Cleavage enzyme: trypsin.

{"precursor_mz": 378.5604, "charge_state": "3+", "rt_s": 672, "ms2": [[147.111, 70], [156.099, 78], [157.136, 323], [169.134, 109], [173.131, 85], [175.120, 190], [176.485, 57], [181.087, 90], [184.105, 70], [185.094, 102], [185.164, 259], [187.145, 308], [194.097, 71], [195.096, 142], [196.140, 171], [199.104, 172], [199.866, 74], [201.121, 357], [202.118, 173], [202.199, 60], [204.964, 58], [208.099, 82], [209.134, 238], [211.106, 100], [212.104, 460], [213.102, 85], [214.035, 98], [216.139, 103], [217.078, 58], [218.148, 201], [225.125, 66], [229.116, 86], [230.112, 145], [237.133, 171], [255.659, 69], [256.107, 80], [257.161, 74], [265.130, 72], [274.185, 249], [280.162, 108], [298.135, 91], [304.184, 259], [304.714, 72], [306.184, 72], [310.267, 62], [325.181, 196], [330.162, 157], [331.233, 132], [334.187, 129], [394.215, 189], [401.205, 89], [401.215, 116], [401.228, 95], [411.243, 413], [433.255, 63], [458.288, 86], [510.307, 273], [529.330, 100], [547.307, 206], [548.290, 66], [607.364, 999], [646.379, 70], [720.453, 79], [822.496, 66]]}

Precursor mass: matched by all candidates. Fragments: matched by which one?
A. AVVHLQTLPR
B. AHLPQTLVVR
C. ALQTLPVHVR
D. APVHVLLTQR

Final answer: C, ALQTLPVHVR.

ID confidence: 99%
Ion assignments:
175.120 y_1
274.185 y_2
411.243 y_3
510.307 y_4
255.659 y_4 2+
607.364 y_5
304.184 y_5 2+
720.453 y_6
257.161 y_2-NH3
394.215 y_3-NH3
157.136 a_2
334.187 int. PVH
433.255 int. PVHV